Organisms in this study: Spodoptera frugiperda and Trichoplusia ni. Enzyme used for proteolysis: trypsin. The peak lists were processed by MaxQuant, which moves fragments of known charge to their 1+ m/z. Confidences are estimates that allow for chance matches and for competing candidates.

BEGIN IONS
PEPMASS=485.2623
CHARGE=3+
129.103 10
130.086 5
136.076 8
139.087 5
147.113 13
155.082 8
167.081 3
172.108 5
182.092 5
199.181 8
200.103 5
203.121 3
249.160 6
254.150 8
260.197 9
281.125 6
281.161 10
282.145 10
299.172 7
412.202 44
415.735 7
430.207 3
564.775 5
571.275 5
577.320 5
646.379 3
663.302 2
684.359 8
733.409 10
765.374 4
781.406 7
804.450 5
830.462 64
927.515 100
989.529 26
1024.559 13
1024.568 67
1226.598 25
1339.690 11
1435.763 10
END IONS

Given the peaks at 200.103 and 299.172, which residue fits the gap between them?
For a gap of 99.069, the match is valine (V), with residue mass 99.068.

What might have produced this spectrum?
{"QAVMPPPSKEEIK": "very strong"}

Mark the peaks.
129.103 is y1-H2O, 130.086 is y1-NH3, 147.113 is y1, 172.108 is a2, 182.092 is b2-H2O, 200.103 is b2, 260.197 is y2, 281.161 is b3-H2O, 282.145 is b3-NH3, 299.172 is b3, 412.202 is b4-H2O, 415.735 is y7++, 571.275 is internal PSKEE, 646.379 is y5, 684.359 is internal PSKEEI, 733.409 is y6, 830.462 is y7, 927.515 is y8, 1024.568 is y9